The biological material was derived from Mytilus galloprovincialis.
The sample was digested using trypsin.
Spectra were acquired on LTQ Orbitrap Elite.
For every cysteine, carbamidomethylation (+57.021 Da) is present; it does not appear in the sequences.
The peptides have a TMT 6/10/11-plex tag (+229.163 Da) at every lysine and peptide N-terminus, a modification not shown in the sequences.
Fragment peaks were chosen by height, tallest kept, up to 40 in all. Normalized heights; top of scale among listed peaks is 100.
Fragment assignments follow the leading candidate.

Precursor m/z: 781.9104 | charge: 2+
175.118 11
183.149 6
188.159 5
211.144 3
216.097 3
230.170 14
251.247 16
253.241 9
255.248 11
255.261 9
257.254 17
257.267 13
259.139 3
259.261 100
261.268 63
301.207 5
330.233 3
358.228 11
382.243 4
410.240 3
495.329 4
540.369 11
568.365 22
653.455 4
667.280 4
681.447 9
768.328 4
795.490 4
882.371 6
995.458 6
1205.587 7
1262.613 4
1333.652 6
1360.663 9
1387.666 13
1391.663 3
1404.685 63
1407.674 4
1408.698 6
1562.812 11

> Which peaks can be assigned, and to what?
175.12 is y1, 667.28 is y6, 768.33 is y7, 882.37 is y8, 995.46 is y9, 1205.59 is y11, 1262.61 is y12, 301.21 is b1, 358.23 is b2, 568.37 is b4, 681.45 is b5, 795.49 is b6, 259.14 is y2-NH3, 330.23 is a2, 540.37 is a4, 653.46 is a5, 1562.81 is prec, 230.17 is cleaved tag

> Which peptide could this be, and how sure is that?
AGPIINTGSCSTR
Match probability: 99%